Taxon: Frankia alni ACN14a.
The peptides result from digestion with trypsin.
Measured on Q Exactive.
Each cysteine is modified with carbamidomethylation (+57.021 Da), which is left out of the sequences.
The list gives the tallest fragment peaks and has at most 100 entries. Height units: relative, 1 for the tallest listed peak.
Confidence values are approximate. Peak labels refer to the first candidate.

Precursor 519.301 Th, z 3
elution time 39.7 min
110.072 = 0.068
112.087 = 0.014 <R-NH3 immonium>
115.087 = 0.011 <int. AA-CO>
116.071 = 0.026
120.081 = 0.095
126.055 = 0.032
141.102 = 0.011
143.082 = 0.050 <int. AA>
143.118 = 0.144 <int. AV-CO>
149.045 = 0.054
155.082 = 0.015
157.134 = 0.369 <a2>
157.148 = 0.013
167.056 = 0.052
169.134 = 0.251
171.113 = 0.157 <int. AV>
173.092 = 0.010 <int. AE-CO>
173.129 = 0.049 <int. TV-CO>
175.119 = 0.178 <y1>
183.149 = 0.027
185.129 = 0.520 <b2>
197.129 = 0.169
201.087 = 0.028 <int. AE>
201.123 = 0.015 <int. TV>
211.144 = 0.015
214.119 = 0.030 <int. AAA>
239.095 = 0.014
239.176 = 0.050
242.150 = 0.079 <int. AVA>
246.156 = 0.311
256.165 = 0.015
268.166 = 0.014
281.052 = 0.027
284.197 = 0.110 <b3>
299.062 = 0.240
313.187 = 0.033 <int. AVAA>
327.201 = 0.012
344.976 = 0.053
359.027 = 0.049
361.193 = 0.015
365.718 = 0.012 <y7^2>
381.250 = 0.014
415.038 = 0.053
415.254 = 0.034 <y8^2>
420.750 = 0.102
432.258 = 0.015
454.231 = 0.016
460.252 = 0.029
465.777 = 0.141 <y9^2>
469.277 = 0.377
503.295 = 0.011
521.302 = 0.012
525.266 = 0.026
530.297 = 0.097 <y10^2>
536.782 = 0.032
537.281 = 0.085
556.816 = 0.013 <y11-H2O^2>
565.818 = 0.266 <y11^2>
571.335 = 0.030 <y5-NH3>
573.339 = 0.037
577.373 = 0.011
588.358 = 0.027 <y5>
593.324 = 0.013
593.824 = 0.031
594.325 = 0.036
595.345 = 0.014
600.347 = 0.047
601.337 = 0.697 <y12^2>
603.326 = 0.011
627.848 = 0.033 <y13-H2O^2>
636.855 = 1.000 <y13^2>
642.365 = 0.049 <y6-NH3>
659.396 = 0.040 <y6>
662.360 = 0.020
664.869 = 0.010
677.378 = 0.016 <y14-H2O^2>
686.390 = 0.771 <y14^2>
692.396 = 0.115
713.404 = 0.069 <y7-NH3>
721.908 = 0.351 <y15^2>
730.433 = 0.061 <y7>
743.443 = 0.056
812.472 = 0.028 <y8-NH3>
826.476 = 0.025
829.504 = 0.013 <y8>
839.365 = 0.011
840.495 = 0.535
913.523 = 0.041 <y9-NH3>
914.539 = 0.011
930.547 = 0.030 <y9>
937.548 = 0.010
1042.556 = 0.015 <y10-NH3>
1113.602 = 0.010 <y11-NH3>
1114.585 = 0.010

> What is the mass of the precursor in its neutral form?
1554.881 Da. Working: subtract the proton mass 1.00728 from the m/z, then multiply by 3.

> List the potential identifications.
#1 LAVAAAETVAASAVRR 99%
Probable second peptide in the scan: VPPGLIVDAR [z=2] - b2 197.129, y2 246.156, y4 460.252, y5 573.339, b6 577.373, y7 743.443, y8 840.495, y9 937.548